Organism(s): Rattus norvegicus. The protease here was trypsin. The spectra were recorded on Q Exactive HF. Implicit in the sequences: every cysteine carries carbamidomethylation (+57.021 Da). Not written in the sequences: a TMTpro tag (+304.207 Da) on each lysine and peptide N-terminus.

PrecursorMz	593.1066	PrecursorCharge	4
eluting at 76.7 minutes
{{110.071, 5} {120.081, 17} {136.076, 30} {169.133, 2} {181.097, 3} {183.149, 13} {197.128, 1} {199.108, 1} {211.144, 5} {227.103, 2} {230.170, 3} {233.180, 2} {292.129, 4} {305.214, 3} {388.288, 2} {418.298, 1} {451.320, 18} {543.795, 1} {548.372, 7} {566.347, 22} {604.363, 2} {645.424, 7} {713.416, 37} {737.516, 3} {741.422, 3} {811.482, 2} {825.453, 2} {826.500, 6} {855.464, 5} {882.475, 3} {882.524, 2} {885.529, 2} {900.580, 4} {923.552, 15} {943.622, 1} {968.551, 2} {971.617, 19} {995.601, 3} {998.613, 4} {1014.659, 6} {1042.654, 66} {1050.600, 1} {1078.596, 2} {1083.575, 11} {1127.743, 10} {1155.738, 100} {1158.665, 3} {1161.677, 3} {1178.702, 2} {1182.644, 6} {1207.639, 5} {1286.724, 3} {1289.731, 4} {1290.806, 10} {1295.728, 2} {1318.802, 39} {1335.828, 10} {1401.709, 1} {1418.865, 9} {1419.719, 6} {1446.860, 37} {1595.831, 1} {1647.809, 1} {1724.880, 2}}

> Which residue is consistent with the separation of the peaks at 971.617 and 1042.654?
Between the peaks lies a gap of 71.037, matching alanine (A), for which the residue mass is 71.037.

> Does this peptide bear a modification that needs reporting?
No, none.

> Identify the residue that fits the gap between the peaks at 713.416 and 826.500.
Here the gap is 113.084, a match for leucine or isoleucine (L/I) with its residue mass of 113.084.

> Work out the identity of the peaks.
- immonium F, 120.081
- immonium Y, 136.076
- PL-CO internal, 183.149
- PL internal, 211.144
- YQ internal, 292.129
- intact tag, 305.214
- y(1), 451.320
- y(2), 566.347
- y(3), 713.416
- b(1), 737.516
- y(4), 826.500
- b(2), 900.580
- y(5), 923.552
- a(3), 943.622
- b(3), 971.617
- a(4), 1014.659
- b(4), 1042.654
- a(5), 1127.743
- b(5), 1155.738
- a(6), 1290.806
- b(6), 1318.802
- a(7), 1418.865
- b(7), 1446.860

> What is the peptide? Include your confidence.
{"KYAALYQPLFDK": "99%"}

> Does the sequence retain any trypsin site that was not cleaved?
missed=1; after K1.